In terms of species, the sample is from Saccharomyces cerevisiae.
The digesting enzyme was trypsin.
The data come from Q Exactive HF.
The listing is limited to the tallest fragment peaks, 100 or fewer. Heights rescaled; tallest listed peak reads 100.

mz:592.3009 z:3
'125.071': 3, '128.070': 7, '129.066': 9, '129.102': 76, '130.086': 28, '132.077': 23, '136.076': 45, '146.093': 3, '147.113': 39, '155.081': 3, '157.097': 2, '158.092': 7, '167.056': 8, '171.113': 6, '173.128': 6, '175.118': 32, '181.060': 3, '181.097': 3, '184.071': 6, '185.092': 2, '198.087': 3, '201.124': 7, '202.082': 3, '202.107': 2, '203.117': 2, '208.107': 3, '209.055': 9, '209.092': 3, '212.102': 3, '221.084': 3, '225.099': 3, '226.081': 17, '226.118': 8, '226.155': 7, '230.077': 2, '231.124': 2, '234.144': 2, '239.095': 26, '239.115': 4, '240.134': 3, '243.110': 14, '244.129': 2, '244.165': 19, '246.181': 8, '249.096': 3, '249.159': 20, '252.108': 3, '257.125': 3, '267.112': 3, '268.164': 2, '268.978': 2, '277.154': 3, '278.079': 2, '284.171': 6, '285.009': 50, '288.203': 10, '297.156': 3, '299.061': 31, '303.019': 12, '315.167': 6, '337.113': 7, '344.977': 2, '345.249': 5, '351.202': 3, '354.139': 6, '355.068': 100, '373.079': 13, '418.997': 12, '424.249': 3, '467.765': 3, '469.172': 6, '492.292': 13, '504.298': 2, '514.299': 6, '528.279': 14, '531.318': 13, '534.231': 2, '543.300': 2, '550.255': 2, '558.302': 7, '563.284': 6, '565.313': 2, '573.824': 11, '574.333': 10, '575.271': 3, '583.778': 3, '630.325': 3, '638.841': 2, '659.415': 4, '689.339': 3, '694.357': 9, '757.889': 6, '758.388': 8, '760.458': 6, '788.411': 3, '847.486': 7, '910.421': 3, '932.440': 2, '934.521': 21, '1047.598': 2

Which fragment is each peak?
147.11 y1 | 246.18 y2 | 345.25 y3 | 173.13 y3^2+ | 531.32 y5 | 659.42 y6 | 760.46 y7 | 847.49 y8 | 424.25 y8^2+ | 934.52 y9 | 467.77 y9^2+ | 1047.60 y10 | 638.84 y12^2+ | 243.11 b2 | 129.10 y1-18 | 130.09 y1-17 | 630.33 y12-17^2+ | 694.36 y13-17^2+ | 757.89 y14-18^2+ | 758.39 y14-17^2+ | 225.10 b2-18 | 226.08 b2-17 | 354.14 b3-17 | 297.16 internal KGE-18 | 315.17 internal KGE

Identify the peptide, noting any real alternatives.
1) NQQQNDLSSTKGEVVK	0.99

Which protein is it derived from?
Stress response protein NST1 (NST1, P53935), residues 187 to 202.

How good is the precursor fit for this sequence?
The calculated value is m/z 592.3025, and the resulting error is -2.7 ppm.

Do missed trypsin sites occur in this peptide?
Total missed: 1 (after K11).